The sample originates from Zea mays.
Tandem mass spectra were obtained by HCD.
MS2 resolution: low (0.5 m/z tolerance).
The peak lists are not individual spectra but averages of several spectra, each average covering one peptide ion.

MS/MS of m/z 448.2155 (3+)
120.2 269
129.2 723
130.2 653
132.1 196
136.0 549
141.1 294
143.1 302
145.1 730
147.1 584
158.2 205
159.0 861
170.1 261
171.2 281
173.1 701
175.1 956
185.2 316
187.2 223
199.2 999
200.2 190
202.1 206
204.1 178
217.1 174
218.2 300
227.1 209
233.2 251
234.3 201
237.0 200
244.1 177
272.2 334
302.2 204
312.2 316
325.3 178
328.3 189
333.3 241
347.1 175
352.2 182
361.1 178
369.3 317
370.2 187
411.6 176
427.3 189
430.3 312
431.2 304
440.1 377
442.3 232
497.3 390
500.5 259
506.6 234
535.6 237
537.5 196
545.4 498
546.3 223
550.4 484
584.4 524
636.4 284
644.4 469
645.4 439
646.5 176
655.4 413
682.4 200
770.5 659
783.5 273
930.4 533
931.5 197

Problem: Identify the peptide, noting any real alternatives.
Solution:
1. IIWC[Carbamidomethyl]DASGQHR - 0.99

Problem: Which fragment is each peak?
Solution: 175.1 y1 +R; 312.2 y2 +H; 440.1 y3 +Q; 497.3 y4 +G; 584.4 y5 +S; 655.4 y6 +A; 328.3 y6++; 770.5 y7 +D; 930.4 y8 +C[Carbamidomethyl]; 227.1 b2 +II; 199.2 a2; 442.3 precursor-H2O+++; 159.0 imm W; 931.5 y8 13C

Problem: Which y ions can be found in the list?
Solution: y1, y2, y3, y4, y5, y6, y7 and y8.

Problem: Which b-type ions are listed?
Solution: b2.

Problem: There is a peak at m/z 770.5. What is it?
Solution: The peak at m/z 770.5 is the ion y7, which here means the last 7 residues (DASGQHR), charge 1+.

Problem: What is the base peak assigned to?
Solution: The peak at m/z 199.2 is assigned to a2, which represents the first 2 residues (II), charge 1+, minus CO.